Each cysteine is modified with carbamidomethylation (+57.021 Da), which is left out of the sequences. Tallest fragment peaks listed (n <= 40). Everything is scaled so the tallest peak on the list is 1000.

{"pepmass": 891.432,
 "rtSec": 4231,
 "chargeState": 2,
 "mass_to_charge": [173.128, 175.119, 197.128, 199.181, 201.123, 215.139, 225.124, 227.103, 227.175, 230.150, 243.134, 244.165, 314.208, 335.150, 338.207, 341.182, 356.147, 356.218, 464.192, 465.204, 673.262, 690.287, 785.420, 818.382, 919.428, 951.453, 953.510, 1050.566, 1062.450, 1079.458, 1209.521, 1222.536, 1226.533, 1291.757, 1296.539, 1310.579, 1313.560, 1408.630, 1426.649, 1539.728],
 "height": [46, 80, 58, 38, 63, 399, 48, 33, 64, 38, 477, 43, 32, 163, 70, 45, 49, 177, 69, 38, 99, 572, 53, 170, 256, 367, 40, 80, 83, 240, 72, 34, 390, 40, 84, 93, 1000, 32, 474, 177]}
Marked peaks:
int(LS-CO)	173.128
y1	175.119
int(II-CO)	199.181
int(LS)	201.123
a2	215.139
b2-H2O	225.124
int(PE)	227.103
int(II)	227.175
int(TK)	230.150
b2	243.134
int(ILS)	314.208
y2	335.150
b3-H2O	338.207
int(PEE)	356.147
b3	356.218
y3	464.192
y5-NH3	673.262
y5	690.287
y6	818.382
y7	919.428
y8	1079.458
y9	1226.533
y10-NH3	1296.539
y10	1313.560
y11-H2O	1408.630
y11	1426.649
y12	1539.728
Putative peptide: EIILSFCTKPEECR
Estimated confidence: firm, 99%
Modifications: only the fixed ones
Explained intensity: 84%
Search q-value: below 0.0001
Protein: Uncharacterized protein (g.45317, A0A1B6F8L0)
Neutral mass: 1780.849 Da

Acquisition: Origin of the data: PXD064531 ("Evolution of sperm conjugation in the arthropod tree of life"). Recorded for this sample: organism: Cuerna striata; material: spermatostyles (pooled from several males); extract: SDS-PAGE gel slice, in-gel tryptic digest; fraction: gel slice 2. The proteins underwent trypsin digestion. Instrument: Orbitrap Fusion Lumos.